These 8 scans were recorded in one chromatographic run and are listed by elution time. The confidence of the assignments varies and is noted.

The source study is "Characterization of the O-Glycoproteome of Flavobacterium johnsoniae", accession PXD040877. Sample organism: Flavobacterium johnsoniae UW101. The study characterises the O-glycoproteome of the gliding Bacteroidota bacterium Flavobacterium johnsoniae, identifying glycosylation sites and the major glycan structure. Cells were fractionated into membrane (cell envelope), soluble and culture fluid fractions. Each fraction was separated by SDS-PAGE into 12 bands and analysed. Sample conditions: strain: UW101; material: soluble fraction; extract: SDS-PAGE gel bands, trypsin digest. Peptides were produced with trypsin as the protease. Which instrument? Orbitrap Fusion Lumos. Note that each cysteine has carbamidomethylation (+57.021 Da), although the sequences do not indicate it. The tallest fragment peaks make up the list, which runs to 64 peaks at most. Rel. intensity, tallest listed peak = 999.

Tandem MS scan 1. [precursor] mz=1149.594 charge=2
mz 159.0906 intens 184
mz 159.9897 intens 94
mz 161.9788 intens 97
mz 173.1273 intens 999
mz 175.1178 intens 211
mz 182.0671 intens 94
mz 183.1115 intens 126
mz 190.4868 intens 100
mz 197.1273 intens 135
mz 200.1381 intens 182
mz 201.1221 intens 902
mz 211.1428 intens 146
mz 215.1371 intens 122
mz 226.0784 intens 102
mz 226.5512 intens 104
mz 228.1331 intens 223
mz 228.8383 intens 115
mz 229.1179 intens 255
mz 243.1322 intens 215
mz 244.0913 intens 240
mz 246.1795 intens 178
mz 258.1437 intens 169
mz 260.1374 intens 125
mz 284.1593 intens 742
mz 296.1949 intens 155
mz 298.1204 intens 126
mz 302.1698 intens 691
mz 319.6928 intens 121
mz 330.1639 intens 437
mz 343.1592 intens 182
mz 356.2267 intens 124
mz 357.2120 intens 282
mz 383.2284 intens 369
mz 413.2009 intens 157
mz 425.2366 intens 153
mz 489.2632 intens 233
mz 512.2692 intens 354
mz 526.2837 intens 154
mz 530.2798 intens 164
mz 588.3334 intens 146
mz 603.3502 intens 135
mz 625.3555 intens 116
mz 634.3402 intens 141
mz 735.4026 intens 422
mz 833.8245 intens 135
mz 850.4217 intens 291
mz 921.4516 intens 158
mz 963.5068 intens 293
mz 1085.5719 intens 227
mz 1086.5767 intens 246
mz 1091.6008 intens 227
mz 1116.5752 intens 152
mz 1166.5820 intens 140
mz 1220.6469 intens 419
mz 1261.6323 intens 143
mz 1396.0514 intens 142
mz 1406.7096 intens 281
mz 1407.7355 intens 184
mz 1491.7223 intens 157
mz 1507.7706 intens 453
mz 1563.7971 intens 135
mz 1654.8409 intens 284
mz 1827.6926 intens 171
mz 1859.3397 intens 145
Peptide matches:
1) TVTVELFTWEKLDFVDQVK selected as M+1 90%
Calculated monoisotopic mass: 2296.1991 Da
Share of listed intensity explained: 69%
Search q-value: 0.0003
Protein match: S-adenosylmethionine synthase (metK, A5FJU1)
Protein positions: 393-411
Assignments: 173.1273 a2, 201.1221 b2, 284.1593 b3-H2O, 302.1698 b3, 1507.7706 y12, 330.1639 TVE internal, 735.4026 y6, 1220.6469 y10, 383.2284 b4-H2O, 512.2692 b5-H2O, 963.5068 y8, 850.4217 y7, 1654.8409 y13, 357.2120 y3-NH3, 1406.7096 y11, 229.1179 VE internal, 244.0913 DQ internal, 489.2632 y4, 1091.6008 y9, 228.1331 QV internal, 243.1322 EL internal, 159.0906 Imm-W, 343.1592 VDQ internal, 200.1381 QV-CO internal, 246.1795 y2, 258.1437 EK internal, 530.2798 b5, 588.3334 y5, 183.1115 b2-H2O, 356.2267 y3-H2O, 215.1371 EL-CO internal, 625.3555 b6-H2O

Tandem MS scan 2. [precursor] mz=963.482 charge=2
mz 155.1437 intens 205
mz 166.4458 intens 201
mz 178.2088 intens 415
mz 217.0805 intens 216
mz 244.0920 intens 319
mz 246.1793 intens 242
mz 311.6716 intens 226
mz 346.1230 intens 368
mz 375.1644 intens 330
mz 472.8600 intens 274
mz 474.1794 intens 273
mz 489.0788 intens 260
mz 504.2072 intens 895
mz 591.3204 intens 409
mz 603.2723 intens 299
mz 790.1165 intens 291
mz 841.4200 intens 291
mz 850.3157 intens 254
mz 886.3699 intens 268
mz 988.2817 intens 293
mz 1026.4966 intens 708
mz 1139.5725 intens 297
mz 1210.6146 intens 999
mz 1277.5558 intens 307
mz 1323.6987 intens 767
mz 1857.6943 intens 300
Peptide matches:
1) (+42.01)-AFNEVIALNASYGPVYR 85%
Calculated monoisotopic mass: 1924.9683 Da
Share of listed intensity explained: 55%
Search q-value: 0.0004
Protein match: TPR repeat-containing protein (Fjoh_0488, A5FMN9)
Protein positions: 214-230
Assignments: 1210.6146 y11, 504.2072 b4, 1323.6987 y12, 1026.4966 y9, 591.3204 y5, 375.1644 b3, 244.0920 NE internal, 603.2723 b5, 1139.5725 y10, 841.4200 y7

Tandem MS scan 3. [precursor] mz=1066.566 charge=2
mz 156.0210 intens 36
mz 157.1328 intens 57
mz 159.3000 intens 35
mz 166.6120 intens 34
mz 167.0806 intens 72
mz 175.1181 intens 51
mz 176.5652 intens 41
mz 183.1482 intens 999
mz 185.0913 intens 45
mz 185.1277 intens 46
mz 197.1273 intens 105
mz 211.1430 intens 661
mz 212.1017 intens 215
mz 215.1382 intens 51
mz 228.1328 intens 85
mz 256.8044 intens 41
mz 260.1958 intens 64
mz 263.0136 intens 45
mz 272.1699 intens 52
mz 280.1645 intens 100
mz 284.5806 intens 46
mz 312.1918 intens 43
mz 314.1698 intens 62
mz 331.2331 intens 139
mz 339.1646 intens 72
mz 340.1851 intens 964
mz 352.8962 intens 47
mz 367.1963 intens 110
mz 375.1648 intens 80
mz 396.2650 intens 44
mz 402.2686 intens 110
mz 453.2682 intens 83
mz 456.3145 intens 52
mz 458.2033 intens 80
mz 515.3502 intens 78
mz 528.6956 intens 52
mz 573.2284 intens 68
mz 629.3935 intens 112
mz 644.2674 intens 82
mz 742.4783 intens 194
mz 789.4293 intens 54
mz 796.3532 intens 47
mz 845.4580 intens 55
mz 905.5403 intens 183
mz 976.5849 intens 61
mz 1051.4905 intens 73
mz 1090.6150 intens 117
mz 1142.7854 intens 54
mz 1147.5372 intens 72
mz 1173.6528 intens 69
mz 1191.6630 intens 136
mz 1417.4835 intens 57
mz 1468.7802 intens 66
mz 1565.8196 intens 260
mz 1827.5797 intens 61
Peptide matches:
1) (+26.02)-AIEINPNYTNAYLNLAALK 85%
Calculated monoisotopic mass: 2131.1314 Da
Share of listed intensity explained: 72%
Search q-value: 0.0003
Protein match: Tetratricopeptide TPR_2 repeat protein (Fjoh_2585, A5FGQ1)
Protein positions: 325-343
Assignments: 183.1482 a2, 340.1851 b3, 211.1430 b2, 1565.8196 y14, 212.1017 NP internal, 742.4783 y7, 905.5403 y8, 331.2331 y3, 1191.6630 y11, 1090.6150 y10, 629.3935 y6, 402.2686 y4, 228.1328 IN internal, 453.2682 b4, 375.1648 PNY internal, 515.3502 y5, 1173.6528 y11-H2O, 1468.7802 y13, 260.1958 y2, 976.5849 y9, 157.1328 LA-CO internal, 185.1277 LA internal, 312.1918 a3

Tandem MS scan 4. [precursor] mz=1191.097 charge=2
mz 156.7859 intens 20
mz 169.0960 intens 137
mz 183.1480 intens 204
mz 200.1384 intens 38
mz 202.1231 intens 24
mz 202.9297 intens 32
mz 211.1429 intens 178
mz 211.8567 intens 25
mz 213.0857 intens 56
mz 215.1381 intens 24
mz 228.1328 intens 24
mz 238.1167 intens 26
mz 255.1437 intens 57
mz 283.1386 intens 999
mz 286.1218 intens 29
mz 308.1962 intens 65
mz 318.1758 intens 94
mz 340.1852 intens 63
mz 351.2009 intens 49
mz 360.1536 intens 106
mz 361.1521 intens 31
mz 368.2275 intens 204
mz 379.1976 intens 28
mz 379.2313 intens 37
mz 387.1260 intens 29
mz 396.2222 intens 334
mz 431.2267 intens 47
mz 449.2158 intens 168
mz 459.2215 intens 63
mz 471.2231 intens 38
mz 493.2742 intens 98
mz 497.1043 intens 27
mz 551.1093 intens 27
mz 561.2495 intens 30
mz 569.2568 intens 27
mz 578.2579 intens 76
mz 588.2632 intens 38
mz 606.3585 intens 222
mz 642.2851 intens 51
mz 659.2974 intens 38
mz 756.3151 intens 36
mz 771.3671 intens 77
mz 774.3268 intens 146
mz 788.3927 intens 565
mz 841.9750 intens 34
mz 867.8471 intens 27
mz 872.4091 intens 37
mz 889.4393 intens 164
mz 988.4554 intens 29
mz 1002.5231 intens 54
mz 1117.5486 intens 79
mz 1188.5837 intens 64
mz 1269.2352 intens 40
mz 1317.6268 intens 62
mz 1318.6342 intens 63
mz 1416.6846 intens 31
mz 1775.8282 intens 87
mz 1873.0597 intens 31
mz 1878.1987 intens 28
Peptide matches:
1) (+26.02)-ALPANLPDFVEADITPLEMGNK 90%
Calculated monoisotopic mass: 2380.1984 Da
Share of listed intensity explained: 80%
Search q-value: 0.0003
Protein match: Large ribosomal subunit protein bL25 (rplY, A5FKV4)
Protein positions: 132-153
Assignments: 283.1386 PAN internal, 788.3927 y7, 396.2222 LPAN internal, 606.3585 b6, 183.1480 a2, 211.1429 b2, 449.2158 y4, 889.4393 y8, 169.0960 PA internal, 360.1536 PDF internal, 493.2742 b5, 318.1758 y3, 1775.8282 y16, 1117.5486 y10, 771.3671 y7-NH3, 578.2579 y5, 308.1962 b3, 1188.5837 y11, 459.2215 PDFV internal, 1318.6342 y12 13C, 340.1852 PLE internal, 1317.6268 y12, 213.0857 PD internal, 1002.5231 y9, 642.2851 PLEMGN internal, 588.2632 PDFVE internal, 471.2231 PLEM internal, 659.2974 PDFVEA internal, 200.1384 NL-CO internal, 379.2313 b4, 872.4091 y8-NH3, 1416.6846 y13, 228.1328 NL internal, 215.1381 IT internal

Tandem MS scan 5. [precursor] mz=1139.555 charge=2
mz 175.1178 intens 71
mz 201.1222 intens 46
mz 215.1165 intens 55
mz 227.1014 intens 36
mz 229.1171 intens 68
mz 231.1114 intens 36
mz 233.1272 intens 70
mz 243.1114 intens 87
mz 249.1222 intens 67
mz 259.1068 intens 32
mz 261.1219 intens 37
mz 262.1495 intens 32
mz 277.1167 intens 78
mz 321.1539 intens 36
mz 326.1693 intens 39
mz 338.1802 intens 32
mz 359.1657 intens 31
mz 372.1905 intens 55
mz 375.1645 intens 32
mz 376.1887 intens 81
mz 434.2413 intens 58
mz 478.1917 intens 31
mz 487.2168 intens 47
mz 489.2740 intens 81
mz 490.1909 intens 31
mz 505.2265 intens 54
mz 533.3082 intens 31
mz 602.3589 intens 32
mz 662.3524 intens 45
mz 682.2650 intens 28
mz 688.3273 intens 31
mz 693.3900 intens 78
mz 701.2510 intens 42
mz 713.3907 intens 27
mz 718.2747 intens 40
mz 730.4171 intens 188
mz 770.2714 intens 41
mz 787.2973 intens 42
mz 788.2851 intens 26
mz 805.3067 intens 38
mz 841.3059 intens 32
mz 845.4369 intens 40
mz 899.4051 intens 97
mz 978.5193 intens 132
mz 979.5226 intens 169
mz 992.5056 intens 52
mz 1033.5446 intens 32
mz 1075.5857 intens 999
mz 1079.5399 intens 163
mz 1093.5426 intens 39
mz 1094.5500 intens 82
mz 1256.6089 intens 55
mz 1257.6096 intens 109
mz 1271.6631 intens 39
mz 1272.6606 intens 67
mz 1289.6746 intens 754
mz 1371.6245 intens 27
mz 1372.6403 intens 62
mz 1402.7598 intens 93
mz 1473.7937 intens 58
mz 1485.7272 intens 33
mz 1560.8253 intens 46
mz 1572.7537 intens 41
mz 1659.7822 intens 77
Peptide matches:
1) (+42.01)-AFNDNNSALPISFDQILNSR 85%
Calculated monoisotopic mass: 2277.1026 Da
Share of listed intensity explained: 45%
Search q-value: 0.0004
Protein match: GldN (gldN, A5FIT1)
Protein positions: 260-279
Assignments: 1289.6746 y11, 730.4171 y6, 1079.5399 y9, 1402.7598 y12, 243.1114 b2-H2O, 489.2740 y4, 376.1887 y3, 175.1178 y1, 233.1272 a2, 1272.6606 y11-NH3, 1473.7937 y13, 992.5056 y8, 201.1222 IS internal, 1560.8253 y14, 701.2510 b6-NH3, 787.2973 b7-H2O, 845.4369 y7, 718.2747 b6, 1271.6631 y11-H2O, 805.3067 b7, 261.1219 b2, 602.3589 y5, 262.1495 y2, 375.1645 b3, 490.1909 b4, 478.1917 SFDQ internal, 359.1657 y3-NH3, 688.3273 PISFDQ internal, 713.3907 y6-NH3, 788.2851 b7-NH3

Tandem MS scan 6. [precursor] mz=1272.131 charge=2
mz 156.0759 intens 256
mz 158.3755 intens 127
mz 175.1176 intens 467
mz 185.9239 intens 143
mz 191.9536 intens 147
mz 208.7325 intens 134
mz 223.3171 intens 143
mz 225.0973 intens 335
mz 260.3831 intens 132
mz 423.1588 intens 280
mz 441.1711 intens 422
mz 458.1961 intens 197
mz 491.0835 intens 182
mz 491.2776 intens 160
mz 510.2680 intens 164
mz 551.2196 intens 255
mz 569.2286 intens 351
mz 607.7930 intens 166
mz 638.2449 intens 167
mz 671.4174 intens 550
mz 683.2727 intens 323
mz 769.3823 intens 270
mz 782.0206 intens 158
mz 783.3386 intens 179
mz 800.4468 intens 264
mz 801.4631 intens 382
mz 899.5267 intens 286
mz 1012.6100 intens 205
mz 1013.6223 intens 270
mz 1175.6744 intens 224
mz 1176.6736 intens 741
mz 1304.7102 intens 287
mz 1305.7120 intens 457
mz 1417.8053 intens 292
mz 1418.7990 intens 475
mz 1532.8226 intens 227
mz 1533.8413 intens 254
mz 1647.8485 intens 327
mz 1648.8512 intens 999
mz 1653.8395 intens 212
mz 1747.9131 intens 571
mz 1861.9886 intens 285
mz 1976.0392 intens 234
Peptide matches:
1) STN(+0.98)HQNLVDDIEYLVENGIIVR selected as M+1 90%
Calculated monoisotopic mass: 2541.2711 Da
Share of listed intensity explained: 59%
Protein match: YD repeat-containing protein (Fjoh_1170, A5FKR2)
Protein positions: 135-156
Assignments: 1648.8512 y14 13C, 1176.6736 y10 13C, 671.4174 y6, 1418.7990 y12 13C, 175.1176 y1, 1305.7120 y11 13C, 441.1711 b4, 569.2286 b5, 1647.8485 y14, 683.2727 b6, 1417.8053 y12, 1304.7102 y11, 899.5267 y8, 423.1588 b4-H2O, 1013.6223 y9 13C, 551.2196 b5-H2O, 1532.8226 y13, 1175.6744 y10, 1012.6100 y9

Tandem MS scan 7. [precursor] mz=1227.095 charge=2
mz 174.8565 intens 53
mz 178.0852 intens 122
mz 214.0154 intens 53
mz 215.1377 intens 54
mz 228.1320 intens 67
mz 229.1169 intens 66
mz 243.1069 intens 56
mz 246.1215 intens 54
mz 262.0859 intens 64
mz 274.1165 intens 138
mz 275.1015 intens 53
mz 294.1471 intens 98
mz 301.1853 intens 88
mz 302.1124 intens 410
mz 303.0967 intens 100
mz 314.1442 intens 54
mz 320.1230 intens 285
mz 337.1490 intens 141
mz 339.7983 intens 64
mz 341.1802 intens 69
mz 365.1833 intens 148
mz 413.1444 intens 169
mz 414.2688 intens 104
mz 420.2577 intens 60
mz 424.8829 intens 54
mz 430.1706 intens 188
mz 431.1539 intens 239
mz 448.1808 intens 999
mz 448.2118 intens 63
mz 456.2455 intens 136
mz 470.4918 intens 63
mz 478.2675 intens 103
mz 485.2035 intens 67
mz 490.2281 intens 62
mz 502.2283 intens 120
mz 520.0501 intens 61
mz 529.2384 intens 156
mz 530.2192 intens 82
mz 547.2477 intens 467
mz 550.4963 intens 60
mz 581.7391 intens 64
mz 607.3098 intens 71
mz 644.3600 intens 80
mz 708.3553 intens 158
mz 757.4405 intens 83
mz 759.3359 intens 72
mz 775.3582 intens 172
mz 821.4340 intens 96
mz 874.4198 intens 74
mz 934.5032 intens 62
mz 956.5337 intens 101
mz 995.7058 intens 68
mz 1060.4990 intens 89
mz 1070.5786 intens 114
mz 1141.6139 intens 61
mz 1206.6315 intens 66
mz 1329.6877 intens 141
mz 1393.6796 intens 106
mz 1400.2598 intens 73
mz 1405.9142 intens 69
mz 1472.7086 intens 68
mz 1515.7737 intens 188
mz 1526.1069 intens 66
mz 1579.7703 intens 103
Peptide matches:
1) (+42.01)-YNQVIDVWTSANAQLTELAM(+15.99)K 60%
Assignments: 448.1808 b3, 547.2477 b4, 302.1124 b2-H2O, 320.1230 b2, 431.1539 b3-NH3, 1515.7737 y14-CH4SO, 430.1706 b3-H2O, 775.3582 b6, 708.3553 y6, 529.2384 b4-H2O, 365.1833 y3, 1329.6877 y13-CH4SO, 456.2455 QVID internal, 178.0852 a1, 502.2283 DVWT internal, 1070.5786 y10-CH4SO, 1393.6796 y13, 414.2688 y4-CH4SO, 478.2675 y4, 1579.7703 y14, 956.5337 y9-CH4SO, 303.0967 b2-NH3, 294.1471 y2, 821.4340 y7, 1060.4990 b8, 301.1853 y3-CH4SO, 757.4405 y7-CH4SO, 530.2192 b4-NH3, 644.3600 y6-CH4SO, 874.4198 b7, 607.3098 y5, 228.1320 QV internal, 229.1169 ID internal, 1141.6139 y11-CH4SO, 243.1069 NQ internal, 314.1442 NAQ internal, 215.1377 LT internal

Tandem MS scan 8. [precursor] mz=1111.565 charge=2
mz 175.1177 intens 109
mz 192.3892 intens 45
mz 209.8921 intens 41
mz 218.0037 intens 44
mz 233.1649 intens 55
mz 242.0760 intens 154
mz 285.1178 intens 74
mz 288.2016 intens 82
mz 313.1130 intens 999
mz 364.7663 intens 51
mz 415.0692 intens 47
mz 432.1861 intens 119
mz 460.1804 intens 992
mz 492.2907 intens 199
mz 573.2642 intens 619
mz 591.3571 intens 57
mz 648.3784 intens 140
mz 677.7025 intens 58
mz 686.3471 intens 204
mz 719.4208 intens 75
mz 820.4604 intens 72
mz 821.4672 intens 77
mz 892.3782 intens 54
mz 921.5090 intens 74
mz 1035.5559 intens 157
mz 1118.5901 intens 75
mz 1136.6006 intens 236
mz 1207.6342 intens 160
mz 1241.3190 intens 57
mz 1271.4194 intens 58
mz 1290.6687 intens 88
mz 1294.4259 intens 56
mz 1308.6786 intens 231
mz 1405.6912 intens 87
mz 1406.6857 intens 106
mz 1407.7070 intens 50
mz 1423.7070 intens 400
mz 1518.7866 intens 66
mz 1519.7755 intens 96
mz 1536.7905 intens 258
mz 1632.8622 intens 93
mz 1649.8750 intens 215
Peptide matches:
1) SN(-17.03)GAFILIDTATNTTAGVGFIR 70%
Assignments: 313.1130 b4, 460.1804 b5, 573.2642 b6, 1423.7070 y14, 1536.7905 y15, 1136.6006 y11, 1308.6786 y13, 1649.8750 y16, 686.3471 b7, 492.2907 y4, 1207.6342 y12, 1035.5559 y10, 242.0760 b3, 648.3784 y6, 432.1861 a5, 175.1177 y1, 1406.6857 y14-NH3, 1519.7755 y15-NH3, 1632.8622 y16-NH3, 1290.6687 y13-H2O, 1405.6912 y14-H2O, 288.2016 y2, 1118.5901 y11-H2O, 719.4208 y7, 921.5090 y9, 285.1178 a4, 820.4604 y8, 1518.7866 y15-H2O, 591.3571 y5